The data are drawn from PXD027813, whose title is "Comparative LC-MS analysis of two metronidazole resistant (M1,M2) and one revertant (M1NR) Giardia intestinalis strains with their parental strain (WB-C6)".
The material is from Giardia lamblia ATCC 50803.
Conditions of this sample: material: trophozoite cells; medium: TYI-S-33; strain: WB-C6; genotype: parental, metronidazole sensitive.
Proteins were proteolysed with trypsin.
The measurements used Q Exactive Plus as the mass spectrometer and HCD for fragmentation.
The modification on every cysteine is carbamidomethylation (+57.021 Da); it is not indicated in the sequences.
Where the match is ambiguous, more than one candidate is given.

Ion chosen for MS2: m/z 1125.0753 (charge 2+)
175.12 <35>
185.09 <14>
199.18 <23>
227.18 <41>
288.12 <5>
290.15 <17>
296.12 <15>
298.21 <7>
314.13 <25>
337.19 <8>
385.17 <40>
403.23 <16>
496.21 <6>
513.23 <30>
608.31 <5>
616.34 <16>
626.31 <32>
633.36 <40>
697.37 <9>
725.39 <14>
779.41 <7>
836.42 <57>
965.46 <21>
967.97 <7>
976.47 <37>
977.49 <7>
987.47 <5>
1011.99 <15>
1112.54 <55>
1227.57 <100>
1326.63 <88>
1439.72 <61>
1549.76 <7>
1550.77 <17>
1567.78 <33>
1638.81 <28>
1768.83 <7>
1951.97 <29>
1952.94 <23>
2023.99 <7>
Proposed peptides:
* LLAPSEAQLVDFEGYNVIDR	99%
Modifications: none
Elemental formula: C101H157N25O33
Monoisotopic mass: 2248.1376 Da
Mass error: -0.7 ppm
Protein match: Ankyrin repeat protein 1 (GL50803_003746, A8B4W8)
Residues: 1054-1073
Order taken from the database: P4-E6, N16-V17
Annotation: y1 = 175.12 | y2 = 290.15 | y3 = 403.23 | y5 = 616.34 | y6 = 779.41 | y7 = 836.42 | y8 = 965.46 | y9 = 1112.54 | y10 = 1227.57 | y11 = 1326.63 | y12 = 1439.72 | y13 = 1567.78 | y14 = 1638.81 | y17++ = 976.47 | y18++ = 1011.99 | b2 = 227.18 | b3 = 298.21 | y13-H2O = 1549.76 | y13-NH3 = 1550.77 | y17-NH3++ = 967.97 | a2 = 199.18 | PS internal = 185.09 | SEA internal = 288.12 | PSE-H2O internal = 296.12 | PSE internal = 314.13 | APSE internal = 385.17 | PSEAQ internal = 513.23 | PSEAQL internal = 626.31